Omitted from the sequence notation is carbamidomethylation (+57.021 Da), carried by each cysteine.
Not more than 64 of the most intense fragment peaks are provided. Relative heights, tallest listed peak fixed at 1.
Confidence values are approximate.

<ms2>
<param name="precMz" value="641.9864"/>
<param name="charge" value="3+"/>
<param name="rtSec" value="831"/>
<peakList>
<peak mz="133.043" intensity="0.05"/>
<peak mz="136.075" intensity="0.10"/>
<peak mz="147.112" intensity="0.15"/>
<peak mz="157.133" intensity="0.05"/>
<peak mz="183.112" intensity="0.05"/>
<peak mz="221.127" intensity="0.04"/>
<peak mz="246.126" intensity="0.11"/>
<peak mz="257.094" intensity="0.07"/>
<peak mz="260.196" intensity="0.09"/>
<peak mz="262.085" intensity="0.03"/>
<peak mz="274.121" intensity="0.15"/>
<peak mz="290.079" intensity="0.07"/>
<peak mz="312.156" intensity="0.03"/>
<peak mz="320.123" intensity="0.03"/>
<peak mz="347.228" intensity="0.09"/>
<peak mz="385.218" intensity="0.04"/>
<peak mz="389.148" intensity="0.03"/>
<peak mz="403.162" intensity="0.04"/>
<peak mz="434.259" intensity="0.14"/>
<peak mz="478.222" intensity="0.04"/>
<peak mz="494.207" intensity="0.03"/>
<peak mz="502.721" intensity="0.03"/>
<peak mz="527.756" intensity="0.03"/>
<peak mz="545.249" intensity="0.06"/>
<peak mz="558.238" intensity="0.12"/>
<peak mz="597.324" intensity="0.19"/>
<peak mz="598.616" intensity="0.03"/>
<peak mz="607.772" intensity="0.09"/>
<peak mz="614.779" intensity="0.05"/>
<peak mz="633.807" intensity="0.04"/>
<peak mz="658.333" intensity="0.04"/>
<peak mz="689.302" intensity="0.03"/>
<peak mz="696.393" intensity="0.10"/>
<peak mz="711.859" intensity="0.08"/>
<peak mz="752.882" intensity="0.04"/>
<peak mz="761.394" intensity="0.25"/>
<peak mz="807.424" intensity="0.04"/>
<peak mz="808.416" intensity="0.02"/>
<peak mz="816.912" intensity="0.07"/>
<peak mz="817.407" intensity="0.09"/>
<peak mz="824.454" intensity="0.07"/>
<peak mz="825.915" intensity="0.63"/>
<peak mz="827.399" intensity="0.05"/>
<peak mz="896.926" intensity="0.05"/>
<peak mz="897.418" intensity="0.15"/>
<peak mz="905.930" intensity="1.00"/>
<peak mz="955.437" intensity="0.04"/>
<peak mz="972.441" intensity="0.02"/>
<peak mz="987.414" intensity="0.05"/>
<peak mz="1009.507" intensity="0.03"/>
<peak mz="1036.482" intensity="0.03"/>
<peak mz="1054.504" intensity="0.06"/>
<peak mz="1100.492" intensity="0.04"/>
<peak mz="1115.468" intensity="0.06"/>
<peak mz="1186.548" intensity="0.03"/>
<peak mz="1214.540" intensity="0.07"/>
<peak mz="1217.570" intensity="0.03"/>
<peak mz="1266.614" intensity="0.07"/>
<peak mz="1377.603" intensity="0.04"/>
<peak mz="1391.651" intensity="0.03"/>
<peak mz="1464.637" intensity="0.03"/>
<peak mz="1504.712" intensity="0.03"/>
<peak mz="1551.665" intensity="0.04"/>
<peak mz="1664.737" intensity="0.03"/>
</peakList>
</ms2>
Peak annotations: y1 (147.112), y2 (260.196), y3 (347.228), y4 (434.259), y5 (597.324), y6 (696.393), y7 (824.454), y11 (1266.614), y11^2+ (633.807), y12^2+ (711.859), y13^2+ (761.394), y14^2+ (825.915), y15^2+ (905.930), b2 (274.121), b3 (403.162), b5 (658.333), b8 (972.441), b9 (1100.492), b10^2+ (614.779), b14 (1664.737), y7-NH3 (807.424), y13-NH3^2+ (752.882), y14-H2O^2+ (816.912), y14-NH3^2+ (817.407), y15-H2O^2+ (896.926), a2 (246.126), internal CE-CO (262.085), internal CE (290.079), internal EVR (385.218), internal CEV (389.148), internal CEVR (545.249), imm(C(cam)) (133.043), imm(Y) (136.075)
Sequence: ICEVRPCGQQVYSSLK
Confidence: 0.99
Mods: only the fixed ones; Chemical formula: C81H134N24O26S2; Matched intensity: 73%; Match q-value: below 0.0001; From protein: CCN family member 1 (CCN1, A0A8C0NHR9); Position in protein: 266-281; Measured neutral mass: 1922.937 Da; Residues the ladder does not order: P6-G8

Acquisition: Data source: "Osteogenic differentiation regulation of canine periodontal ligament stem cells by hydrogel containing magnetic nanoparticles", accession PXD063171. Derived from Canis lupus lupus. The study tests whether an injectable silk fibroin hydrogel containing magnetic nanohydroxyapatite and/or osteogenic growth peptide promotes osteogenic differentiation of canine periodontal ligament stem cells. Proteomics of cells cultured with the different hydrogel formulations was used to identify the signalling pathways involved. Sample conditions: material: periodontal ligament stem cells. Proteolysis: trypsin. Acquisition instrument: Q Exactive.